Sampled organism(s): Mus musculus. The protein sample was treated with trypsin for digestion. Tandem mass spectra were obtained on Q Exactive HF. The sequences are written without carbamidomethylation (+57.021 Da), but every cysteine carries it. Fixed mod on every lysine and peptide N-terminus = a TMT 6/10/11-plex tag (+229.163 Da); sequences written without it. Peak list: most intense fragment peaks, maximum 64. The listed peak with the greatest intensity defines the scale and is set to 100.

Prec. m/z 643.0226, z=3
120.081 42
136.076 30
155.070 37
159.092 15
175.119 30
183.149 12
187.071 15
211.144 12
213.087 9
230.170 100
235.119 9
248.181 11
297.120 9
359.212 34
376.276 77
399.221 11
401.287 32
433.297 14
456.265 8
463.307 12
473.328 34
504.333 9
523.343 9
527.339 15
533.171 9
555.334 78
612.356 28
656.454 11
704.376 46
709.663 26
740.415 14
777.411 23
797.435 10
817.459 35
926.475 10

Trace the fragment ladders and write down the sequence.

Precursor m/z 643.0226, charge 3+, neutral mass 1926.046 Da.

y series, read from the C-terminus, starting from water plus a proton (19.018):
y1 175.119: +156.101 = R
y3 401.287: +226.168 = possibly L/I + L/I
y? 704.376: +303.089 = a stretch of undetermined residues
y? 817.459: +113.083 = L/I
Remaining mass between the last y ion and MH+: 1109.59 = a stretch of undetermined residues

We read the b series from the N-terminus, starting from a proton (1.007):
b1 359.212: +358.205 = E with the terminal +229.16
b2 456.265: +97.053 = P
b3 555.334: +99.069 = V
b4 612.356: +57.022 = G
b5 740.415: +128.059 = Q
b6 797.435: +57.020 = G
b7 926.475: +129.040 = E

Given the precursor mass, the b ion at 926.475 and the y ion at 817.459 break bonds that are 184.13 apart: perhaps A + L/I (order unknown)

Result: EPVGQGE<184.13>L<303.089><226.168>R, incomplete where a mass is shown. Read L as L or I.

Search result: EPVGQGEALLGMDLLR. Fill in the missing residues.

AL accounts for the 184.13 gap (calc. 184.121).
GMD accounts for the 303.089 gap (calc. 303.089).
LL accounts for the 226.168 gap (calc. 226.168).
Peptide mass: 1926.045 Da (calculated).

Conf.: 0.99
Matched peaks: 175.119 (y1); 230.170 (intact tag); 359.212 (b1); 401.287 (y3); 456.265 (b2); 527.339 (a3); 555.334 (b3); 612.356 (b4); 704.376 (y6); 740.415 (b5); 797.435 (b6); 817.459 (y7); 926.475 (b7)